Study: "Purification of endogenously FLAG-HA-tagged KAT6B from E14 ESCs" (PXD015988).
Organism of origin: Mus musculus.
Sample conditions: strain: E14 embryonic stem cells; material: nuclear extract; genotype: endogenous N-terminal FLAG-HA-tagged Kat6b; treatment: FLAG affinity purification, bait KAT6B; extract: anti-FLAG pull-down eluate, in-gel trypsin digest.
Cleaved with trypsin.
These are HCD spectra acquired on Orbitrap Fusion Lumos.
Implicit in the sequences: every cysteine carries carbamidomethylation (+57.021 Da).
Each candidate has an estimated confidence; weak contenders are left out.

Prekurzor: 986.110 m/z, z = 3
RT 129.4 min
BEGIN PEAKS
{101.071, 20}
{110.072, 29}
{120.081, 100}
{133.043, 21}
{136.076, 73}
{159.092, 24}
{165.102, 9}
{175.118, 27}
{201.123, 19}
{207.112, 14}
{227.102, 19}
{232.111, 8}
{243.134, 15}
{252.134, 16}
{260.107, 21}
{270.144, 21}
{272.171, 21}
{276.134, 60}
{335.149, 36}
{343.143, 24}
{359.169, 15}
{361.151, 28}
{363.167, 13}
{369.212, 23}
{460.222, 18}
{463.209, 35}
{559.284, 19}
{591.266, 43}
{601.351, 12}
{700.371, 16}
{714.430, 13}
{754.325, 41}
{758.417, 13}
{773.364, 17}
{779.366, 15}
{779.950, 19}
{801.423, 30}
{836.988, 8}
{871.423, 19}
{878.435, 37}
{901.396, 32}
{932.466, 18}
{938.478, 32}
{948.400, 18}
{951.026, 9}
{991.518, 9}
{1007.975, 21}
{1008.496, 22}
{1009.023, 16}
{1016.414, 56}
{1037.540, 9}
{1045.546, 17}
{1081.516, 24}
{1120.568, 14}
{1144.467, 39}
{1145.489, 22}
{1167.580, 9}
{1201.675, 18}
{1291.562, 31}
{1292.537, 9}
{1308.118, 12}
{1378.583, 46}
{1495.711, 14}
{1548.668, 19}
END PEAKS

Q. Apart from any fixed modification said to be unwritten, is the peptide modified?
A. No modification to report.

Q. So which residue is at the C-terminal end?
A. Arginine (R).

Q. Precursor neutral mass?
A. Using (m/z − 1.00728) × 3, the mass is 2955.308 Da.

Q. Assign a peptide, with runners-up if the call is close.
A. FQLDNQDSPSYIGLSFQDFYQQCR - 99%

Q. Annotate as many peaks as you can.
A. 120.08 (immonium F), 136.08 (immonium Y), 276.13 (b2), 1016.41 (y7), 1378.58 (y10), 591.27 (y4), 754.33 (y5), 1144.47 (y8), 335.15 (y2), 463.21 (y3), 901.40 (y6), 1291.56 (y9), 175.12 (y1), 133.04 (immonium C(cam)), 101.07 (immonium Q), 201.12 (int(LS)), 1548.67 (y12), 948.40 (b8), 363.17 (int(SFQ)), 232.11 (y3++)

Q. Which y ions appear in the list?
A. y1, y2, y3, y4, y5, y6, y7, y8, y9, y10 and y12.

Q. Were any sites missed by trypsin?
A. None.